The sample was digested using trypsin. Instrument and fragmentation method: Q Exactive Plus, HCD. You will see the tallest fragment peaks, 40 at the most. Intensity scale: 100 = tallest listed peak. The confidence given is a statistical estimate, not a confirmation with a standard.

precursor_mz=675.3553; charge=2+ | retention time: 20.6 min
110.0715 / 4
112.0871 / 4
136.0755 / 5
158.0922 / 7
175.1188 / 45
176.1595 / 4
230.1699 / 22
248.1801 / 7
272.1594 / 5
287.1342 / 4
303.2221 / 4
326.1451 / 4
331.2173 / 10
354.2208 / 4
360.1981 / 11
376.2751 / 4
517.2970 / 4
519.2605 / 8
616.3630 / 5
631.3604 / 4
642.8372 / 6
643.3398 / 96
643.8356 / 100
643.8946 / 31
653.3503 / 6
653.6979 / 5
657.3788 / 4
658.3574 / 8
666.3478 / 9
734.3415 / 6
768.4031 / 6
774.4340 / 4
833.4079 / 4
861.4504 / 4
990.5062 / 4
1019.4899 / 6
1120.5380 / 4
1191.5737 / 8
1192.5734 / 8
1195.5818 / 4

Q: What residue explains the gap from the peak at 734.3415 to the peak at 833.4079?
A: The spacing of 99.0664 matches valine (V), whose residue mass is 99.0684.

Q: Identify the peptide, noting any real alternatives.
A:
#1 (+229.16)-TWVSASEGQR (99%)

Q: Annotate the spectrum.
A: [(175.12, "y1"), (360.20, "y3"), (734.34, "y7"), (833.41, "y8"), (1019.49, "y9"), (331.22, "b1"), (517.30, "b2"), (616.36, "b3"), (774.43, "b5"), (990.51, "b7"), (158.09, "y1-NH3"), (303.22, "a1"), (666.35, "parent-H2O^2"), (112.09, "imm R-NH3"), (230.17, "tag ion")]

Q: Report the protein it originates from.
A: Hydrogenase iron-sulfur subunit (DQK91_21725, A0A6P1ZBX7), residues 108 to 117.

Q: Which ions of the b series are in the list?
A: b1, b2, b3, b5 and b7.